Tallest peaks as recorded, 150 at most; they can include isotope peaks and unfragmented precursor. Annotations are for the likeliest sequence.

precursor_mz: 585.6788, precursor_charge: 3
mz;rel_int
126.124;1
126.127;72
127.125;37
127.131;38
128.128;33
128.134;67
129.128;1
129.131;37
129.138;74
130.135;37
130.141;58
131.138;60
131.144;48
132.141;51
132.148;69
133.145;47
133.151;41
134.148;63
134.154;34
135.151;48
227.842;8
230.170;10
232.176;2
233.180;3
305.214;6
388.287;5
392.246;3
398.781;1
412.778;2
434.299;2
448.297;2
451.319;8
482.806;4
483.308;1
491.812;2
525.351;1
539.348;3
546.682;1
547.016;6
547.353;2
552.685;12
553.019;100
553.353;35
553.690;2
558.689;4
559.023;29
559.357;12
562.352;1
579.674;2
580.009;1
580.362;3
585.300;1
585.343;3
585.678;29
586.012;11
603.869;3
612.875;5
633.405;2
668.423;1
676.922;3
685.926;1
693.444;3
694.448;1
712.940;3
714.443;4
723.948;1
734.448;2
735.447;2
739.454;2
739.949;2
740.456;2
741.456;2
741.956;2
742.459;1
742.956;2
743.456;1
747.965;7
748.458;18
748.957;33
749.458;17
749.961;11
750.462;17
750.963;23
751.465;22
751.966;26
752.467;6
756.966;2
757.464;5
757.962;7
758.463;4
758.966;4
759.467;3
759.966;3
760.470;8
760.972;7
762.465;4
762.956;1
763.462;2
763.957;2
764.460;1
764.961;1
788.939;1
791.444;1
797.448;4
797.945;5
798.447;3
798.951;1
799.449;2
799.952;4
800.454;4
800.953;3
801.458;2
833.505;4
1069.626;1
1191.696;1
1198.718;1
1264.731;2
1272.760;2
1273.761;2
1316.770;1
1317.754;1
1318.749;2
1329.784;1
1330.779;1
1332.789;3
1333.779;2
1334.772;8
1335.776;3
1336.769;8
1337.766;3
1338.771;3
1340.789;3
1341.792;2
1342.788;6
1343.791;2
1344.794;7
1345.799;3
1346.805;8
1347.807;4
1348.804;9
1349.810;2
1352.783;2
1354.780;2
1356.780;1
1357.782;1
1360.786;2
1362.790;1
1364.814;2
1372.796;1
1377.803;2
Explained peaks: {"126.124": "tag reporter", "126.127": "tag reporter", "127.125": "tag reporter", "127.131": "tag reporter", "128.128": "tag reporter", "128.134": "tag reporter", "129.128": "tag reporter", "129.131": "tag reporter", "129.138": "tag reporter", "130.135": "tag reporter", "130.141": "tag reporter", "131.138": "tag reporter", "131.144": "tag reporter", "132.141": "tag reporter", "132.148": "tag reporter", "133.145": "tag reporter", "133.151": "tag reporter", "134.148": "tag reporter", "134.154": "tag reporter", "135.151": "tag reporter", "305.214": "tag ion", "392.246": "b_1", "412.778": "b_2²⁺", "448.297": "b_3²⁺", "451.319": "y_1", "482.806": "b_4-H3PO4²⁺", "483.308": "b_4-H3PO4²⁺+i", "539.348": "b_5-H3PO4²⁺", "553.019": "precursor-H3PO4³⁺", "553.353": "precursor-H3PO4³⁺+i", "553.690": "precursor-H3PO4³⁺+2i", "562.352": "y_2-H2O", "579.674": "precursor-H2O³⁺", "580.009": "precursor-H2O³⁺+i", "580.362": "y_2", "585.678": "precursor³⁺", "586.012": "precursor³⁺+i", "603.869": "b_6-H3PO4²⁺", "633.405": "y_6-H3PO4²⁺", "693.444": "y_3", "694.448": "y_3+i", "762.465": "y_4-H3PO4", "763.462": "y_4-H3PO4+i", "764.460": "y_4-H3PO4+2i", "833.505": "y_5-H3PO4"}
Proposed sequence: [+304.2071]-SK[+304.2071]AS[+79.9663]LEK[+304.2071], probability 99%
Modifications: a TMTpro tag on the N-terminus, a TMTpro tag on K2, phosphorylation on S4 and a TMTpro tag on K7; Calculated monoisotopic mass: 1754.0161 Da; Mass error: -0.9 ppm; Explained intensity: 70%; From protein: Monocarboxylate transporter 1 (SLC16A1, P53985); Location: 210-216; Observed mass: 1754.015 Da; Order not shown by the fragments: none

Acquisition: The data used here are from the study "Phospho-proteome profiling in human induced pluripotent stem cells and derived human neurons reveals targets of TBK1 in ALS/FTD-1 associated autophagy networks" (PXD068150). The material is from Homo sapiens. Sample conditions: method: TMTpro 18-plex, Orbitrap HCD MS2. The digesting enzyme was trypsin. Method used for fragmentation: HCD.